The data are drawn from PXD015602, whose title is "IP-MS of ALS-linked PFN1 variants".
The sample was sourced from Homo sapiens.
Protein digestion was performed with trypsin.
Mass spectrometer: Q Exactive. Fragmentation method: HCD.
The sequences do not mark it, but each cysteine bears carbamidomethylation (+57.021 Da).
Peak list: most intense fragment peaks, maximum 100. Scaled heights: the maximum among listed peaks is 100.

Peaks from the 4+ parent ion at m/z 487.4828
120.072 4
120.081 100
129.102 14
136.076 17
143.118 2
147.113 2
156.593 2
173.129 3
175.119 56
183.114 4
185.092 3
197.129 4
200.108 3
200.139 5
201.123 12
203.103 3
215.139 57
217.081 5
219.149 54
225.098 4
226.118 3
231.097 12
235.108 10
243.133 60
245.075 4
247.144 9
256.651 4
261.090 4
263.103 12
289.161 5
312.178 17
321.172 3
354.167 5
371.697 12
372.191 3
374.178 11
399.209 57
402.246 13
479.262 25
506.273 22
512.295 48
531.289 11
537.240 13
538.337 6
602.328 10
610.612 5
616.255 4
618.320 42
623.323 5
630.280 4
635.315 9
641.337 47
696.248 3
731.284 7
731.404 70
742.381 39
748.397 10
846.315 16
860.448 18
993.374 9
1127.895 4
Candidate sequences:
1) VFDENKEDDLTELSHR (confidence 90%)
Mods: none; Chemical formula: C82H127N23O32; Monoisotopic mass: 1945.9017 Da; Mass error: +0.2 ppm; Cleavages seen: 7 of 15; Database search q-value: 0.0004; Protein match: Protein diaphanous homolog 2 (DIAPH2, O60879); Protein's organism: Homo sapiens; Neutral mass: 1945.902 Da; Stretches of unproven order: V1-F2, D3-L10
Matched peaks:
- 175.119: y1
- 312.178: y2
- 156.593: y2²⁺
- 399.209: y3
- 200.108: y3²⁺
- 512.295: y4
- 256.651: y4²⁺
- 641.337: y5
- 321.172: y5²⁺
- 742.381: y6
- 371.697: y6²⁺
- 247.144: b2
- 623.323: y5-H2O
- 219.149: a2
- 173.129: int. LS-CO
- 183.114: int. LS-H2O
- 197.129: int. LT-H2O
- 201.123: int. LS
- 203.103: int. TE-CO
- 215.139: int. LT
- 217.081: int. DE-CO
- 225.098: int. SH
- 231.097: int. TE
- 235.108: int. FD-CO
- 245.075: int. DE
- 263.103: int. FD
- 120.081: immonium F
Likely interfering peptide: IEISELNR/2 at m/z 487.27, with b2 243.133, y2 289.161, y3 402.246, y4 531.289, y5 618.320, y6 731.404, y7 860.448